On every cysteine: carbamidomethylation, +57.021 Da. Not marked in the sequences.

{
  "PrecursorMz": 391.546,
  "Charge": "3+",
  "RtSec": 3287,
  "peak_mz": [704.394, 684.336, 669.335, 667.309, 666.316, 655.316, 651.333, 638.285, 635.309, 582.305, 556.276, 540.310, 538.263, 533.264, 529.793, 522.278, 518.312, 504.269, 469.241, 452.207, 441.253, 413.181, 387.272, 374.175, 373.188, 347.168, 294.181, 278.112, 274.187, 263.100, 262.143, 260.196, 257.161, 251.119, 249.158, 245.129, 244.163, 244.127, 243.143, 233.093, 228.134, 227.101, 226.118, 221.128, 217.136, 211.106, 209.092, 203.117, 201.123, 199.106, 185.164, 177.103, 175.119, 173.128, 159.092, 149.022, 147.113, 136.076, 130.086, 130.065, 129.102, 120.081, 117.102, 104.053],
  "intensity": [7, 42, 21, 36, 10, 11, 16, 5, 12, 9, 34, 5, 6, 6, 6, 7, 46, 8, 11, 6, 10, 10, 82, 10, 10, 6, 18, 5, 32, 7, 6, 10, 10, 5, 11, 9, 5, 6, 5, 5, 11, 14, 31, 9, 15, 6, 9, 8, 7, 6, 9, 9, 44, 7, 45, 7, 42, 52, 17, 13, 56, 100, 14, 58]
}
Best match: NKPEWMIVR
Probability correct: 99%
Could also be: none close
Modifications: none
Backbone bonds with an ion: 7 of 8
Order taken from the database: P3-E4
Fragment matches:
| m/z | ion |
|---|---|
| 104.053 | M immonium |
| 159.092 | W immonium |
| 175.119 | y1 |
| 226.118 | b2-NH3 |
| 243.143 | b2 |
| 257.161 | y2-NH3 |
| 274.187 | y2 |
| 387.272 | y3 |
| 413.181 | int. PEW |
| 469.241 | b4 |
| 518.312 | y4 |
| 529.793 | y8²⁺ |
| 655.316 | b5 |
| 704.394 | y5 |

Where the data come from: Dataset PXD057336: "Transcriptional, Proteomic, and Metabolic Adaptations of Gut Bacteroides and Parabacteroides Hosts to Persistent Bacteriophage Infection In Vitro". Proteins were digested with trypsin. Instrument used: Orbitrap Exploris 480. Fragmentation used: HCD.